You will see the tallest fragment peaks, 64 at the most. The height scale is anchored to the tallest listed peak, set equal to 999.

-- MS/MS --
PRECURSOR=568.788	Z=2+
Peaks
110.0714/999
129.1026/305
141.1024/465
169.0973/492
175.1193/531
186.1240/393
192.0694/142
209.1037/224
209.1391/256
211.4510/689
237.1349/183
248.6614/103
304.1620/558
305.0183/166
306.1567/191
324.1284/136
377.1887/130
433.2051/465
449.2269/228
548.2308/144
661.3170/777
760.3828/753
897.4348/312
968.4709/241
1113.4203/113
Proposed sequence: APAHVIDEER, almost certain
PTMs: none
Formula: C48H77N15O17
Monoisotopic mass: 1135.5622 Da
Intensity explained: 77%
Source protein: Valine--tRNA ligase (valS, Q05873)
Residues: 849-858
Order not shown by the fragments: A1-P2
What each peak is: 110.07 (H immonium) | 661.32 (y_5) | 760.38 (y_6) | 304.16 (y_2) | 175.12 (y_1) | 169.10 (b_2) | 141.10 (a_2) | 433.21 (y_3) | 897.43 (y_7) | 209.14 (internal-HV-28) | 968.47 (y_8) | 449.23 (y_7(2+)) | 209.10 (internal-AH) | 306.16 (internal-PAH) | 237.13 (internal-HV) | 548.23 (y_4) | 377.19 (b_4)

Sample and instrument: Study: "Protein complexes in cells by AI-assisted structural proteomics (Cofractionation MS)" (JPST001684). Source species: Bacillus subtilis subsp. subtilis str. 168. Protease for the digest: trypsin. Instrument for these spectra: Q Exactive.